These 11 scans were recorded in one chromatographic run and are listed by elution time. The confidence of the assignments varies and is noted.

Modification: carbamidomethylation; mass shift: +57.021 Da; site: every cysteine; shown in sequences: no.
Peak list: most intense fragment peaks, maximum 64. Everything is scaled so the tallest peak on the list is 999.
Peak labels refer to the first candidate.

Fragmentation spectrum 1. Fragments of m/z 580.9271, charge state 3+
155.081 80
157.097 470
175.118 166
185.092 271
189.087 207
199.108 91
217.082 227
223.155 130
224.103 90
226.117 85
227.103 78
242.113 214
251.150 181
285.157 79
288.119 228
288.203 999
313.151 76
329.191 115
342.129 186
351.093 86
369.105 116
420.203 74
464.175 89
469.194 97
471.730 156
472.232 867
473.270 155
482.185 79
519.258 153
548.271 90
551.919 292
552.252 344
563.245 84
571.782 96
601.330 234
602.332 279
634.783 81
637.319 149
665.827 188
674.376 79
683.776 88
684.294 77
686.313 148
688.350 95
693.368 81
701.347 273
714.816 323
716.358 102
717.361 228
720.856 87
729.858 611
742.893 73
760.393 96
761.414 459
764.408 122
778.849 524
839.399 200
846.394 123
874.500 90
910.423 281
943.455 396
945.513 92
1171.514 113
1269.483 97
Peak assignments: 157.097 a2; 175.118 y1; 185.092 b2; 224.103 b3-H2O; 226.117 int. PGA; 242.113 b3; 285.157 a4; 288.203 y2; 313.151 b4; 420.203 y7-H3PO4++; 469.194 y7++; 548.271 p-H3PO4+++; 551.919 y15+++; 552.252 y15+++ isotope; 637.319 y11-H3PO4++; 665.827 y12-H3PO4++; 686.313 y11++; 701.347 y13-H3PO4++; 714.816 y12++; 729.858 y14-H3PO4++; 778.849 y14++; 839.399 y7-H3PO4
Possible sequences:
* SPGAGPSLHHS(ph)TEDLR	likely, 65%
* SPGAGPSLHHST(ph)EDLR	long shot, 20%

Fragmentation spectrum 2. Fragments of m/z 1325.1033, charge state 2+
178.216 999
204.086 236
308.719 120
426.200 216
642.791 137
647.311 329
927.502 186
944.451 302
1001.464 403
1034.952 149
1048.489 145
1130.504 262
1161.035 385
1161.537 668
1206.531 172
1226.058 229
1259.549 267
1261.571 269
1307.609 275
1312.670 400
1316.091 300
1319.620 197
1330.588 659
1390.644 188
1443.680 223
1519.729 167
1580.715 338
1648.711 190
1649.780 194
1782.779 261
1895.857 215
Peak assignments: 426.200 b5; 647.311 y7; 944.451 y10; 1001.464 y11; 1130.504 y12; 1161.035 y23++; 1161.537 y23++ isotope; 1206.531 b12; 1259.549 y13; 1316.091 p-H2O++; 1319.620 b13; 1330.588 y14; 1390.644 b14; 1443.680 y15; 1519.729 b15; 1580.715 y16; 1782.779 y18; 1895.857 y19
Possible sequences:
* GAAEPEAQLSN(deam)HLAEEGPAEGSGEAAR	very likely, 85%
* anything else	long shot, 15%
Modifications: deamidation on N11 | Mass error: -1.1 ppm

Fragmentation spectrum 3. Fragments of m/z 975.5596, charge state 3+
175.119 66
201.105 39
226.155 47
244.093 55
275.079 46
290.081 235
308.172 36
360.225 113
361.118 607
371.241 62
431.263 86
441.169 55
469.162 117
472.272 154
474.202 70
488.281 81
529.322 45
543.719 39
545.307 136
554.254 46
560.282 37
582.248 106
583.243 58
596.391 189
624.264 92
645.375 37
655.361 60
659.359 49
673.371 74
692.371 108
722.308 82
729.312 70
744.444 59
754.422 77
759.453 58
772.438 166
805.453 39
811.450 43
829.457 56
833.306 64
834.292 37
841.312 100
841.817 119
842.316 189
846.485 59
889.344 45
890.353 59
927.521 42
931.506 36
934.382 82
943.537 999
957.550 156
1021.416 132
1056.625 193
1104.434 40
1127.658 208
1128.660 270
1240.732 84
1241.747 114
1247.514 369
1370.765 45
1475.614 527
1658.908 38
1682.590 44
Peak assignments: 175.119 y1; 472.272 y8++; 943.537 y8; 1056.625 y9; 1127.658 y10; 1128.660 y10 isotope; 1240.732 y11
Possible sequences:
* RLLAVYALPSWGRAELALSLLQETPR with an M+1 precursor	long shot, 35%
* anything else	likely, 65%

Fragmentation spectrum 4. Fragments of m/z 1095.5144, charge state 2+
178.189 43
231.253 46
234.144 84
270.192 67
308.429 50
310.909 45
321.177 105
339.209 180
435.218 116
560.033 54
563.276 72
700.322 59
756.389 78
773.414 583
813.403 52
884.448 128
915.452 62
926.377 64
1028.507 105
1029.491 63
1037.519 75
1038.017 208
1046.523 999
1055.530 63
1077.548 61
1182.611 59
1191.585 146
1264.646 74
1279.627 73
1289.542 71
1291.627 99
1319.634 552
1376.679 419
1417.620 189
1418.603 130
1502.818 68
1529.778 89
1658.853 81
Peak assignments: 234.144 y2; 270.192 b2; 321.177 y3; 339.209 b3-H3PO4; 435.218 y4; 563.276 y5; 756.389 y7-NH3; 773.414 y7; 884.448 y8-NH3; 926.377 b7; 1028.507 b9-H3PO4; 1046.523 p-H3PO4++; 1191.585 b10-H3PO4; 1264.646 y11; 1319.634 b11-H3PO4; 1417.620 b11; 1529.778 b13-H3PO4
Possible sequences:
* RLS(ph)CSELSLYQPLQNSSK	likely, 80%
* RLSCS(ph)ELSLYQPLQNSSK	long shot, 20%

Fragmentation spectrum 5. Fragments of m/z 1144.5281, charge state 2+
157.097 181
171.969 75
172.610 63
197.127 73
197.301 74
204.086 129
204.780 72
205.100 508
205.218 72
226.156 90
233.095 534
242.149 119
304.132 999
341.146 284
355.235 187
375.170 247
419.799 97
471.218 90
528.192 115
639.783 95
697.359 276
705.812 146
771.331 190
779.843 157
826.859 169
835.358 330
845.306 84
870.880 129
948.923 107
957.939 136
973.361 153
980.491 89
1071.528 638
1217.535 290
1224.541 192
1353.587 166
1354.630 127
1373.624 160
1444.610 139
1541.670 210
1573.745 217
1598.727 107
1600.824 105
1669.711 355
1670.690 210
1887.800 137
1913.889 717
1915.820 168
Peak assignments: 205.100 a2; 233.095 b2; 242.149 int. QL; 304.132 b3; 341.146 int. PQD; 355.235 y3-H2O; 375.170 b4; 528.192 int. PGEED; 697.359 int. PQDSLR; 948.923 y17-NH3++; 1071.528 b10; 1217.535 y11; 1354.630 b13; 1373.624 y12; 1573.745 y14; 1598.727 b15; 1913.889 y17; 1915.820 b18
Possible sequences:
* TMAAPQDSLRPGEEDEGMQLL	very likely, 90%
Modifications: none | Mass error: -1.9 ppm

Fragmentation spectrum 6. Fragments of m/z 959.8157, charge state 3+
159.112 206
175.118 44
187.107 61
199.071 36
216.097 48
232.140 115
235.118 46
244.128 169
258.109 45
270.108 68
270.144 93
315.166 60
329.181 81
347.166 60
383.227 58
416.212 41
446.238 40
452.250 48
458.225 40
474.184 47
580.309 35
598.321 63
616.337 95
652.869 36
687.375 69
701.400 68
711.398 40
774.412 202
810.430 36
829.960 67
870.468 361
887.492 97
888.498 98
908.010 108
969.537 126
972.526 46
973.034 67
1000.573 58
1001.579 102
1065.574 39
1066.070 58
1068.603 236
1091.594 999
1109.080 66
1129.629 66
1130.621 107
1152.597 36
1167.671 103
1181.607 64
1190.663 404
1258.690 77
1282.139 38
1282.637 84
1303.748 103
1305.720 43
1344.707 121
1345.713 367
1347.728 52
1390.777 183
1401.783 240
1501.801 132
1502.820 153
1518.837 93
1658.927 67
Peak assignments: 159.112 a2; 175.118 y1; 187.107 b2; 216.097 int. GAS; 244.128 b3; 315.166 b4; 652.869 y12++; 701.400 y13++; 829.960 y16++; 870.468 y8; 908.010 y18++; 969.537 y9; 972.526 y19++; 973.034 y19++ isotope; 1065.574 y20++; 1066.070 y20++ isotope; 1068.603 y10; 1109.080 y21++; 1152.597 y22++; 1167.671 y11; 1282.139 y25++; 1282.637 y25++ isotope; 1401.783 y13; 1502.820 y14; 1658.927 y16
Possible sequences:
* SVGASDGSSWEGVGVTPHVVVPAEE(me)ALAR	toss-up, 40%
* SVGASDGSSWEGVGVTPHVVVPAE(me)EALAR	toss-up, 40%
* anything else	long shot, 20%

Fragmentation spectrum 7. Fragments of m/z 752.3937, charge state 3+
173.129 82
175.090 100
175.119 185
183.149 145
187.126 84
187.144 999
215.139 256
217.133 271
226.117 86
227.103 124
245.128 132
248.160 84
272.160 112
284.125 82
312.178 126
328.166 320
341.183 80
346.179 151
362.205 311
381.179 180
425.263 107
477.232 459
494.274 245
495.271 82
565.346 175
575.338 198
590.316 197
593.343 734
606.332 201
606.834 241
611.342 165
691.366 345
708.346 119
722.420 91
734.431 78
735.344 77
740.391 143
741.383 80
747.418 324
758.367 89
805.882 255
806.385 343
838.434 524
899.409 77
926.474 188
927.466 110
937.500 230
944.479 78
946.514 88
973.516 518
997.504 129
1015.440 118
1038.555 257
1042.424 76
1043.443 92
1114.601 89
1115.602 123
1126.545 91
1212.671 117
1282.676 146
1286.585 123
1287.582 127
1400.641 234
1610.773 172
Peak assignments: 173.129 a2; 248.160 y2; 284.125 int. GPE; 328.166 int. PFT-H2O; 346.179 int. PFT; 362.205 y4; 381.179 int. PGPE; 477.232 y5; 494.274 b5; 565.346 a6; 575.338 b6-H2O; 590.316 y6; 593.343 b6; 691.366 y7; 747.418 b8; 838.434 y8; 937.500 y9; 973.516 b10; 1038.555 y10; 1282.676 y12
Possible sequences:
* VTVHGVPGPEPFTVFTIN(deam)GGTK	near certain, 99%
Modifications: deamidation on N18 | Mass error: -1.8 ppm

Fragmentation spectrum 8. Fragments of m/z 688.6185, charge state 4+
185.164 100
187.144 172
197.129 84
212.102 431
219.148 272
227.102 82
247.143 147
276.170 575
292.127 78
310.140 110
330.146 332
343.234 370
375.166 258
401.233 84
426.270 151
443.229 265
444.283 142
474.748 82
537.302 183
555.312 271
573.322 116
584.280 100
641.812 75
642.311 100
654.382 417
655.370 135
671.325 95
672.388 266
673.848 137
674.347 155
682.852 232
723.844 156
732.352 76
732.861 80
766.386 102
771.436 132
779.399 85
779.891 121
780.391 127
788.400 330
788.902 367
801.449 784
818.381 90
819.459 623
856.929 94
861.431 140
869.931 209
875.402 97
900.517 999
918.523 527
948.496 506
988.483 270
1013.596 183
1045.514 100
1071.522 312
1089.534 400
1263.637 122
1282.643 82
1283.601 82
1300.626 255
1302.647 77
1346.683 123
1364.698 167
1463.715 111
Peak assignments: none made
Possible sequences: unassigned

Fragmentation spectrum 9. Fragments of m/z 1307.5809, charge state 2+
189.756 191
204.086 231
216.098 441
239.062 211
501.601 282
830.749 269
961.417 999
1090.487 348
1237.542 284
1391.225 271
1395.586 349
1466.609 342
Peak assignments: 216.098 b2; 961.417 y7; 1237.542 y9; 1395.586 y11; 1466.609 y12
Possible sequences:
* SQVPTIDQDYASAFEPMNEWER with an M+1 precursor	toss-up, 60%
* anything else	toss-up, 40%

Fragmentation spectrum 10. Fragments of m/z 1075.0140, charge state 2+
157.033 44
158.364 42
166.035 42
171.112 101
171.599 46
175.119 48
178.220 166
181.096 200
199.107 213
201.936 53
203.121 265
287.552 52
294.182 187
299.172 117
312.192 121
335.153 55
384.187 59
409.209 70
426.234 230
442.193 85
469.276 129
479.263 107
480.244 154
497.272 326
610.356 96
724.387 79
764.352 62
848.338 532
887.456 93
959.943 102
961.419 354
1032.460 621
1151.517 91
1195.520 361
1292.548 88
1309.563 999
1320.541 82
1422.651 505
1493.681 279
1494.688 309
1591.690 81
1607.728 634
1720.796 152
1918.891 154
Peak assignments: 171.112 int. LG; 175.119 y1; 181.096 int. PT-H2O; 199.107 int. PT; 203.121 a2; 294.182 int. PTI-H2O; 299.172 int. INA; 312.192 int. PTI; 335.153 y2; 426.234 int. PTIN; 497.272 int. PTINA; 610.356 int. PTINAI; 848.338 y7; 961.419 y8; 1032.460 y9; 1195.520 y10; 1292.548 y11-NH3; 1309.563 y11; 1422.651 y12; 1493.681 y13; 1494.688 y13 isotope; 1607.728 y14; 1720.796 y15; 1918.891 y17
Possible sequences:
* MVPTINAINYALGN(-nh3)EMVCR	likely, 70%
* anything else	long shot, 30%

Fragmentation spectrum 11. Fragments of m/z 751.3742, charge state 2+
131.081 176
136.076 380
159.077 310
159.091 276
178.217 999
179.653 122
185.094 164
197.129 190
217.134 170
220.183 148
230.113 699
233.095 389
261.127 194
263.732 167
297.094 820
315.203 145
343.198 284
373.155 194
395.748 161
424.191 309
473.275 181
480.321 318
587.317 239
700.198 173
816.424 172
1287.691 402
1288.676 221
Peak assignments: 131.081 a2; 136.076 Y immonium; 159.077 b2; 230.113 b3; 233.095 y2-CH4SO; 297.094 y2; 315.203 a4; 343.198 b4; 424.191 int. YIM(ox); 473.275 int. PVIY; 816.424 b8
Possible sequences:
* SAAIYNPVIYIM(ox)M	likely, 70%
* SAAIYNPVIYIMM(ox)	long shot, 10%
* anything else	long shot, 20%

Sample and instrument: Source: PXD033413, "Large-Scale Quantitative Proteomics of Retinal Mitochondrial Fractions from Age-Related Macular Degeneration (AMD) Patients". Sampled organism(s): Homo sapiens. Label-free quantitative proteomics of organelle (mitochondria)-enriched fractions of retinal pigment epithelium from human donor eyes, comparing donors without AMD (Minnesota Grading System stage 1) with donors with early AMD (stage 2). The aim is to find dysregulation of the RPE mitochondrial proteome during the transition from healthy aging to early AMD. The sample: material: retinal pigment epithelium, organelle-enriched fraction; clinical group: early AMD (Minnesota Grading System stage 2). Enzyme used for proteolysis: trypsin. The spectra were recorded on Orbitrap Fusion Lumos.